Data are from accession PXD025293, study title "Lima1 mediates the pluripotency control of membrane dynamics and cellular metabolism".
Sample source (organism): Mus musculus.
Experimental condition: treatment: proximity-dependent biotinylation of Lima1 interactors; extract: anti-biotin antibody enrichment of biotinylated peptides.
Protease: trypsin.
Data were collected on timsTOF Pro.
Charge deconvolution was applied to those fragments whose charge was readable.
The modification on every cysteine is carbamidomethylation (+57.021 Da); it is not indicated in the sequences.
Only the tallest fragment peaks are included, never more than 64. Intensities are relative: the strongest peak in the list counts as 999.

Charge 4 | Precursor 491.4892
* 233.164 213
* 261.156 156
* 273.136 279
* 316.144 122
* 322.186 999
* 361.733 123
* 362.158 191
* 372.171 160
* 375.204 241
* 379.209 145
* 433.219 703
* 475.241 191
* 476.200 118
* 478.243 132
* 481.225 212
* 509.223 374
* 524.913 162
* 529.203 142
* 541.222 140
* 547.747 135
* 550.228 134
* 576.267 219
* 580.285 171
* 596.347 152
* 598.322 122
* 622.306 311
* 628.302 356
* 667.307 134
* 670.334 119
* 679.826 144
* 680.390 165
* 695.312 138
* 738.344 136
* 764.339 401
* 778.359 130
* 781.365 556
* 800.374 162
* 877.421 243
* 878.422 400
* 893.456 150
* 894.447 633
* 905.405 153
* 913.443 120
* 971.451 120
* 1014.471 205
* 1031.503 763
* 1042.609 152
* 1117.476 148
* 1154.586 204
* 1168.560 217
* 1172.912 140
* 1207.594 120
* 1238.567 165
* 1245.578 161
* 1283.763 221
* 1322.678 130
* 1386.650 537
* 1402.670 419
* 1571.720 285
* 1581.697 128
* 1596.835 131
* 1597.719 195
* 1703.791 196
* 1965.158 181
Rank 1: FINWFSHHLSNFQ[Ammonia-loss]FR
Est. probability: 0.75
Other contenders: none in contention
Measured neutral mass: 1961.928 Da
Interpreted peaks:
ion	m/z
a2	233.16
b2	261.16
y2	322.19
internal-SHH	362.16
b3	375.20
y3	433.22
internal-SHHL	475.24
internal-FSHH	509.22
y9-NH3^2	576.27
y4	580.29
y10^2	628.30
y6-NH3	764.34
b6-NH3	778.36
y6	781.37
y7-NH3	877.42
y7	894.45
y8-NH3	1014.47
y8	1031.50
y9	1168.56
y10-NH3	1238.57
y11	1402.67
y12-NH3	1571.72